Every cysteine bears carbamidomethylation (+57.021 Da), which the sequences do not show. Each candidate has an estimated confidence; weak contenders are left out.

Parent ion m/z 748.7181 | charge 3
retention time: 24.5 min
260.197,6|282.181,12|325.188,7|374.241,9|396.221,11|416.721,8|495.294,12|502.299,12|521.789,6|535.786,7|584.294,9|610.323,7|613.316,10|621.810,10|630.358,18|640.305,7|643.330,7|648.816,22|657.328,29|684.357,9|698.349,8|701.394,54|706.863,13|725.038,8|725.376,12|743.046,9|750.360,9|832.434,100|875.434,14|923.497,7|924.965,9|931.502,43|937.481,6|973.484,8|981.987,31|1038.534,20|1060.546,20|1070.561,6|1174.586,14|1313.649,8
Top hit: APINVDKANFNEVMAQQNLK
Reliability: near certain
Mods: none
Molecular formula: C97H158N28O31S
Matched intensity: 90%
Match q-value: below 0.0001
Taxon: Myxococcus xanthus
Neutral mass: 2243.132 Da
Order not fixed by the main ion series: K7-N9, L19-K20
Peak assignments:
260.197,6 (y2)|282.181,12 (b3)|325.188,7 (internal PIN)|374.241,9 (y3)|396.221,11 (b4)|416.721,8 (y7++)|495.294,12 (b5)|502.299,12 (y4)|521.789,6 (n/a)|535.786,7 (b10++)|584.294,9 (b11-NH3++)|610.323,7 (b6)|613.316,10 (n/a)|621.810,10 (n/a)|630.358,18 (y5)|640.305,7 (n/a)|643.330,7 (n/a)|648.816,22 (b12-NH3++)|657.328,29 (b12++)|684.357,9 (n/a)|698.349,8 (b13-NH3++)|701.394,54 (y6)|706.863,13 (b13++)|725.038,8 (y19+++)|725.376,12 (y19+++ iso1)|743.046,9 (parent-NH3+++)|750.360,9 (n/a)|832.434,100 (y7)|875.434,14 (y15++)|923.497,7 (b9)|924.965,9 (y16++)|931.502,43 (y8)|937.481,6 (n/a)|973.484,8 (y17-NH3++)|981.987,31 (y17++)|1038.534,20 (y18++)|1060.546,20 (y9)|1070.561,6 (b10)|1174.586,14 (y10)|1313.649,8 (b12)

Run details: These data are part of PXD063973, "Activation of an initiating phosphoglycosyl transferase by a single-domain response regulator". Sampled organism(s): Myxococcus xanthus DK 1622. Experimental condition: strain: DK1622 background; material: cells. The proteins were cleaved with trypsin. Note that the data were acquired on Orbitrap Exploris 480 with HCD fragmentation.